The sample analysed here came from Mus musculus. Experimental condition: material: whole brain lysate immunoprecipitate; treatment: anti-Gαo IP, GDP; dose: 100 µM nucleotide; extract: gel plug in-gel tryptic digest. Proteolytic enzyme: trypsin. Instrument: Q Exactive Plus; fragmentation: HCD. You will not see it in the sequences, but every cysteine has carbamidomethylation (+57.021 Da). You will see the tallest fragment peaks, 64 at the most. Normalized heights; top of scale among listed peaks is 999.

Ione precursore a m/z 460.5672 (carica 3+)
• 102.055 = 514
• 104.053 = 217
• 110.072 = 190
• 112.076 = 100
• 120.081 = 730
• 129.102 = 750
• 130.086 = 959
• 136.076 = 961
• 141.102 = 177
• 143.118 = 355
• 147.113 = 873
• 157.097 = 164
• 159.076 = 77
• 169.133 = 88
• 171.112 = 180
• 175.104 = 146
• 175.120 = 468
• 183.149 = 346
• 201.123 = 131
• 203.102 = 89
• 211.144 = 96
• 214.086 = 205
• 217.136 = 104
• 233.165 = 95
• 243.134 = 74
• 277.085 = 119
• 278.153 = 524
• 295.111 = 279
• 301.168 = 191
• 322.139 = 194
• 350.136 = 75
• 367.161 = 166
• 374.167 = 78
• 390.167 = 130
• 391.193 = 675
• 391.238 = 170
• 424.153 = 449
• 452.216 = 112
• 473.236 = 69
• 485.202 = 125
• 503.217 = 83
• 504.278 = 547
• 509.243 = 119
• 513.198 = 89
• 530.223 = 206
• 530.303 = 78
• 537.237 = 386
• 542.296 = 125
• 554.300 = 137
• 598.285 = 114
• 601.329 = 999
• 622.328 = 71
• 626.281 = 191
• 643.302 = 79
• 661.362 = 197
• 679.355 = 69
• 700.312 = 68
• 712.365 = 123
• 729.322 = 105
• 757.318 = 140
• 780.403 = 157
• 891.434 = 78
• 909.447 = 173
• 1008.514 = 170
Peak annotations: y1+ = 175.12 | y3+ = 391.19 | y4+ = 504.28 | y5+ = 601.33 | y5++ = 301.17 | b2+ = 295.11 | b3+ = 424.15 | b4+ = 537.24 | y3-NH3+ = 374.17 | y6-H2O+ = 712.37 | b4-CH4SO+ = 473.24 | a4+ = 509.24 | internal-M[+15.9949]EL = 390.17 | Imm-E = 102.06 | Imm-M = 104.05 | Imm-F = 120.08
Best hit: FM[+15.9949]ELLEPLSER
Assignment confidence: 0.99
PTMs: oxidation on M2
Precursor mass error: -0.3 ppm
Share of listed intensity explained: 37%
Cleavages seen: 7 of 10
Precursor neutral mass: 1378.680 Da